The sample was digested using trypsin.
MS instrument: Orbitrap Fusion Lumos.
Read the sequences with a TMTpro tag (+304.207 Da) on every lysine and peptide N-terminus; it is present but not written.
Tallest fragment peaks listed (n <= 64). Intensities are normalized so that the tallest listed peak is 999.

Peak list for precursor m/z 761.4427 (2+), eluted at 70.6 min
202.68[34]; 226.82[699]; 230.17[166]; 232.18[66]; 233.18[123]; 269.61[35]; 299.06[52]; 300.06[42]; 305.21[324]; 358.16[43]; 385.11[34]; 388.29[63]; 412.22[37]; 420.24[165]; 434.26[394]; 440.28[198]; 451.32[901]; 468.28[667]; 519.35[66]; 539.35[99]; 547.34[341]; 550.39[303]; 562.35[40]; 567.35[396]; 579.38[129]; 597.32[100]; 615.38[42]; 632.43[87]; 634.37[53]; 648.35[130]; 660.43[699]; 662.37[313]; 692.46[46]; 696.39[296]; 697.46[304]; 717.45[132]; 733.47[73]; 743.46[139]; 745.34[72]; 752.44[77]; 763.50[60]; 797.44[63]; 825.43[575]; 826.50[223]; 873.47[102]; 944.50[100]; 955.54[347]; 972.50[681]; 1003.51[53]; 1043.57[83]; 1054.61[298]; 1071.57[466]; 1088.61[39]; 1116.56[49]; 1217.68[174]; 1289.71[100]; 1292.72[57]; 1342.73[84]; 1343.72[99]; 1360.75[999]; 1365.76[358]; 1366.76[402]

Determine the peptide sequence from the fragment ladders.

Precursor (2+) at m/z 761.4427: neutral mass 1520.871 Da.

y ions: C-terminus first, starting mass water plus a proton (19.018):
y1 451.32: +432.30 = K(+304.21)
y2 550.39: +99.07 = V
y3 697.46: +147.07 = F
y4 826.50: +129.04 = E
y5 955.54: +129.04 = E
y6 1054.61: +99.07 = V
MH+ - last y ion: 467.27 = Y with the terminal +304.21

b fragments, read from the N-terminus, starting with one proton (1.007):
b1 468.28: +467.27 = Y with the terminal +304.21
b2 567.35: +99.07 = V
b3 696.39: +129.04 = E
b4 825.43: +129.04 = E
b5 972.50: +147.07 = F
b6 1071.57: +99.07 = V
MH+ less water exceeds the last b ion by 432.30, corresponding to K(+304.21)

Matched peptide: YVEEFVK. Calculated mass: 1520.874 Da.

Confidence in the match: secure, 99%
Assigned peaks: 305.21 intact tag, 358.16 VEE internal, 440.28 a1, 451.32 y1, 468.28 b1, 539.35 a2, 550.39 y2, 567.35 b2, 696.39 b3, 697.46 y3, 752.44 p-H2O^2, 797.44 a4, 825.43 b4, 826.50 y4, 944.50 a5, 955.54 y5, 972.50 b5, 1043.57 a6, 1054.61 y6, 1071.57 b6